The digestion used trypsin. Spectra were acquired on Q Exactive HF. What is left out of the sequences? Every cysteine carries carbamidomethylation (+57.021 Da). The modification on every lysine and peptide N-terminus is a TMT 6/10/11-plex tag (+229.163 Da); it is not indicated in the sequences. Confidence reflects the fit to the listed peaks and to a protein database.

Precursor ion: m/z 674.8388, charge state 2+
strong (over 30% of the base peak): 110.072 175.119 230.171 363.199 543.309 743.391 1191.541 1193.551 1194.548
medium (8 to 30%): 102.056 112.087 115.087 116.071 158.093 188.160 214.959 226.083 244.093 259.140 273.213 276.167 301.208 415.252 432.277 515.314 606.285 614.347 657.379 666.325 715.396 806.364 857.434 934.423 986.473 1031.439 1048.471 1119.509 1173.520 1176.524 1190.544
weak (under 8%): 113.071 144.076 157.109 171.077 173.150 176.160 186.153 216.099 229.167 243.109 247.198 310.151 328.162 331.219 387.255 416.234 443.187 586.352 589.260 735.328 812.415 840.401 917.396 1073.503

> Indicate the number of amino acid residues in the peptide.
Its length is 10 residues.

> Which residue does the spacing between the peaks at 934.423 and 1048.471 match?
The gap comes to 114.048. The residue that fits is asparagine (N), residue mass 114.043.

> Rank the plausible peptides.
ANQAENESTR
Match probability: 99%

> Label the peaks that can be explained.
imm(E) = 102.056, imm(R-NH3) = 112.087, y1-H2O = 157.109, y1-NH3 = 158.093, y1 = 175.119, internal-EN-CO = 216.099, internal-EN-H2O = 226.083, tag ion = 230.171, internal-NQ = 243.109, internal-EN = 244.093, y2-NH3 = 259.140, a1 = 273.213, y2 = 276.167, b1 = 301.208, y3 = 363.199, a2 = 387.255, b2 = 415.252, internal-NQAE = 443.187, a3 = 515.314, b3 = 543.309, a4 = 586.352, y5-NH3 = 589.260, y5 = 606.285, b4 = 614.347, parent-NH3++ = 666.325, a5 = 715.396, y6 = 735.328, b5 = 743.391, y7 = 806.364, b6-NH3 = 840.401, b6 = 857.434, y8-NH3 = 917.396, y8 = 934.423, b7 = 986.473, y9-NH3 = 1031.439, y9 = 1048.471, b8 = 1073.503

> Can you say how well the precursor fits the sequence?
theoretical_mz=674.8364; error=+3.6 ppm.

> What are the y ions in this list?
y1, y2, y3, y5, y6, y7, y8 and y9.

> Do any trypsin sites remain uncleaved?
None present.